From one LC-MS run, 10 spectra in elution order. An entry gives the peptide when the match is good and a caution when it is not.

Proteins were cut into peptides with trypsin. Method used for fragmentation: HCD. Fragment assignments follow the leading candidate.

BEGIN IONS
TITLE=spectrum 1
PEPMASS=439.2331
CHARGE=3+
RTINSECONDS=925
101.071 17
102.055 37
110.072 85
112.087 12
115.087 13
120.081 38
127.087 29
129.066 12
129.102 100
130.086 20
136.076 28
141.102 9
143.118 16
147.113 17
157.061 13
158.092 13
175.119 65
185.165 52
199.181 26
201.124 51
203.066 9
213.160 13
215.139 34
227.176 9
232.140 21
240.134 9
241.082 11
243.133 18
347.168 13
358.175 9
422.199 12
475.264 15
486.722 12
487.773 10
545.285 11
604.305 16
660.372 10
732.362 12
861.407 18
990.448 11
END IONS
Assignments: imm. Q = 101.071 | imm. E = 102.055 | imm. R-NH3 = 112.087 | y1-NH3 = 158.092 | y1 = 175.119 | a2 = 185.165 | b2 = 213.160 | y2 = 347.168 | y5-NH3^2+ = 358.175 | y6-H2O^2+ = 422.199 | y3 = 475.264 | y7-H2O^2+ = 486.722 | y4 = 604.305 | y5 = 732.362 | y6 = 861.407 | y7 = 990.448
Likeliest peptide: VLLEEQEKD[Carbamidomethyl]R [moderate] or VLLEEQEK[Carbamidomethyl]DR [very low]
These differ only in where the modification sits.

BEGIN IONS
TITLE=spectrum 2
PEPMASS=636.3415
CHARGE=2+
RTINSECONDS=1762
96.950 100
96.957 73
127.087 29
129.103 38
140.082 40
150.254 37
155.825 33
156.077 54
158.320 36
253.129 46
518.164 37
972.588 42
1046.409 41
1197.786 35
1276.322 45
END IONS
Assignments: y1 = 156.077 | y2 = 253.129
Likeliest peptide: KAGQTISSVFPH [low]

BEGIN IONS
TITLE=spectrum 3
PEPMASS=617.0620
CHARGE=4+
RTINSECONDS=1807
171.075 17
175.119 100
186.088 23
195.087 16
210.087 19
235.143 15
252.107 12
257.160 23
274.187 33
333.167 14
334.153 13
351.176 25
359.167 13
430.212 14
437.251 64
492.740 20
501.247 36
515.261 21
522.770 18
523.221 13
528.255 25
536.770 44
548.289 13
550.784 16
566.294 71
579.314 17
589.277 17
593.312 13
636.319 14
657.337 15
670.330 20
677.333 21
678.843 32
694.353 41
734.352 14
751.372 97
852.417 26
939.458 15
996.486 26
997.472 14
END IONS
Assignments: y1 = 175.119 | internal GQ = 186.088 | internal HG = 195.087 | internal NH = 252.107 | y2-NH3 = 257.160 | y2 = 274.187 | b3-H2O = 333.167 | b3-NH3 = 334.153 | b3 = 351.176 | y3 = 437.251 | b9-NH3^2+ = 492.740 | b9^2+ = 501.247 | b5 = 523.221 | b10-NH3^2+ = 528.255 | b10^2+ = 536.770 | y4-H2O = 548.289 | y4 = 566.294 | b11^2+ = 593.312 | b6 = 636.319 | b14-NH3^2+ = 670.330 | y5-NH3 = 677.333 | b14^2+ = 678.843 | y5 = 694.353 | y6-NH3 = 734.352 | y6 = 751.372 | y7 = 852.417 | y8 = 939.458 | y9 = 996.486
Likeliest peptide: VNHGDLK[Carbamyl]HGAIGGGIGSTGQEYVR [high]
Modified residues: carbamylation on K7

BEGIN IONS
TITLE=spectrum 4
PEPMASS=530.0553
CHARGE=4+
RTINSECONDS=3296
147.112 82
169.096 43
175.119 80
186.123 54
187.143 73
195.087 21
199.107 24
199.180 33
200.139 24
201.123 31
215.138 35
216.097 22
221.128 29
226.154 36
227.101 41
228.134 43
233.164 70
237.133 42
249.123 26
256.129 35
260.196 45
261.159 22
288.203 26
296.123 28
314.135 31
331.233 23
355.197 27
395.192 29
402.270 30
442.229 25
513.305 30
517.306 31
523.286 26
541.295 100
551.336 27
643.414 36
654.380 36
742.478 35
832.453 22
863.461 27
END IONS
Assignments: y1 = 147.112 | b3-H2O^2+ = 169.096 | internal PE-CO = 199.107 | internal LN-CO = 200.139 | internal NT = 216.097 | internal TF-CO = 221.128 | b2 = 226.154 | internal PE = 227.101 | internal LN = 228.134 | internal TF = 249.123 | y2 = 260.196 | internal PES-H2O = 296.123 | internal PES = 314.135 | y3 = 331.233 | b3 = 355.197 | y4 = 402.270 | b4 = 442.229 | y5-NH3 = 513.305 | b5-H2O = 523.286 | b5 = 541.295 | y10^2+ = 551.336 | y6 = 643.414 | b6 = 654.380 | y7 = 742.478
Likeliest peptide: KPESVLNTFSSK[Carbamidomethyl]VLQAALK [moderate]

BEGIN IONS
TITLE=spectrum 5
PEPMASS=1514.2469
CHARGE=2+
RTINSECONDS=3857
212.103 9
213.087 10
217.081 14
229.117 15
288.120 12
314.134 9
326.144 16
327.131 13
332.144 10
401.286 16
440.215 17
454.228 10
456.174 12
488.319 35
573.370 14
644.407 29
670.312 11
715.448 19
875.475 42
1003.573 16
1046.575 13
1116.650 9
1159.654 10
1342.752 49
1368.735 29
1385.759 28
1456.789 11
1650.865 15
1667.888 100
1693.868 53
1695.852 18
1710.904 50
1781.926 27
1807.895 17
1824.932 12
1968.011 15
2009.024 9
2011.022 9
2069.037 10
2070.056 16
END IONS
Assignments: -
Likeliest peptide: no confident match

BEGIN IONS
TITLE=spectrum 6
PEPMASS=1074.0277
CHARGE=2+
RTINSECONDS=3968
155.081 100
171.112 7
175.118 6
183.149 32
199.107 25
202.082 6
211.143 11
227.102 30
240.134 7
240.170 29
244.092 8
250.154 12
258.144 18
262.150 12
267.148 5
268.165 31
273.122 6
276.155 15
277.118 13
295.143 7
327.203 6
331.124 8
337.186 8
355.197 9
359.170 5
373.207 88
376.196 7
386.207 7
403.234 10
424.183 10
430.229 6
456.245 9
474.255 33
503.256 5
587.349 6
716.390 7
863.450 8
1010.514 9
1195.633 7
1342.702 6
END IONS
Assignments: y2-H2O = 258.144 | b3 = 273.122 | y2 = 276.155 | y3-H2O = 355.197 | y3 = 373.207 | b4 = 386.207 | y4-H2O = 456.245 | y4 = 474.255 | y5 = 587.349 | y6 = 716.390
Likeliest peptide: GSQISSNNFGKFYEITPEK via the M+1 peak [high]
Modified residues: none

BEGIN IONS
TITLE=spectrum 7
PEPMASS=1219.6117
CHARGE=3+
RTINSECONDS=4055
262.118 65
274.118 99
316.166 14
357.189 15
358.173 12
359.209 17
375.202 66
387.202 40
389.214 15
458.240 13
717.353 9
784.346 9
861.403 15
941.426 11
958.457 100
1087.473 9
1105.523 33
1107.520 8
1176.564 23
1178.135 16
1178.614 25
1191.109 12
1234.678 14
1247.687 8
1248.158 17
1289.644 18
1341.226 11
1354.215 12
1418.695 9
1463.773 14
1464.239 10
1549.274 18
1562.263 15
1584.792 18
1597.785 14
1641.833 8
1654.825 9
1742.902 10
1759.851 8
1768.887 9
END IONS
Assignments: -
Likeliest peptide: none found

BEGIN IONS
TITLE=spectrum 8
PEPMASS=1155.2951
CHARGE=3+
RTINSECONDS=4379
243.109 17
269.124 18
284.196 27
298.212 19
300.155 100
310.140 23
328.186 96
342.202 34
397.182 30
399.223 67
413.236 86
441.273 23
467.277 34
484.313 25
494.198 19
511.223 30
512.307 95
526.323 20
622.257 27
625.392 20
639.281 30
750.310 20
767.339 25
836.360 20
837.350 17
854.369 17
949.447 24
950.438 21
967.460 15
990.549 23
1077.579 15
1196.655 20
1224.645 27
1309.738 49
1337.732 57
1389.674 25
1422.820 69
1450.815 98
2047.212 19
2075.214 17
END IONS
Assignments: internal PGN = 269.124 | internal LAI = 298.212 | internal DLA = 300.155 | y3 = 310.140 | b3 = 328.186 | internal LDL = 342.202 | internal PGNQ = 397.182 | internal LDLA = 413.236 | b4 = 441.273 | a5 = 484.313 | internal PGNQN = 511.223 | b5 = 512.307 | b6 = 625.392 | internal PGNQNQ = 639.281 | y13 = 1389.674 | a19 = 2047.212 | b19 = 2075.214
Likeliest peptide: VLDLAIPVNRPGQIQSFLLPGNQNQQSILSGF [low]

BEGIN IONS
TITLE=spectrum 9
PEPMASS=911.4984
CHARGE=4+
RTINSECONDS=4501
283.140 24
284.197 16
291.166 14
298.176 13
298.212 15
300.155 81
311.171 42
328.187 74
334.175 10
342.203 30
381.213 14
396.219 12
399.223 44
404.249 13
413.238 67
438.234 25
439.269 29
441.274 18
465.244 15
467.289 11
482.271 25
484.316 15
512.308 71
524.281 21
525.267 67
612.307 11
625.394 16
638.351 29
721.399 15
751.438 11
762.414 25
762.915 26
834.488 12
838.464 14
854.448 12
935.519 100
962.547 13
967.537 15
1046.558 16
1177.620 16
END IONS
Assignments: internal PGQ = 283.140 | internal LAL = 298.212 | internal DLA = 300.155 | internal PVN = 311.171 | b3 = 328.187 | internal LDL = 342.203 | y3 = 381.213 | internal LDLA = 413.238 | y4 = 438.234 | b4 = 441.274 | a5 = 484.316 | b5 = 512.308 | internal PGQLQ = 524.281 | y5 = 525.267 | b6 = 625.394 | y6 = 638.351 | y7 = 751.438 | y8 = 838.464
Likeliest peptide: VLDLALPVNRPGQLQSFLLSGSQNQQSILSGFSK via the M+1 peak [high]
Modified residues: none

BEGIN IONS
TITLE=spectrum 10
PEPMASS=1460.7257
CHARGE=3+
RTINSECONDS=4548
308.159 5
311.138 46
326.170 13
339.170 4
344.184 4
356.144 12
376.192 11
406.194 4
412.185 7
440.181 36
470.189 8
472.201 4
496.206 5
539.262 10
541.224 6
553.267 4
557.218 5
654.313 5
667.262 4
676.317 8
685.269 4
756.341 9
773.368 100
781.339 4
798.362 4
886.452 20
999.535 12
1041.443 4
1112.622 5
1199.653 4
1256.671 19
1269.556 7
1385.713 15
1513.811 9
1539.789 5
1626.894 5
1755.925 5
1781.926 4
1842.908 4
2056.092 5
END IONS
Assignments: -
Likeliest peptide: not identified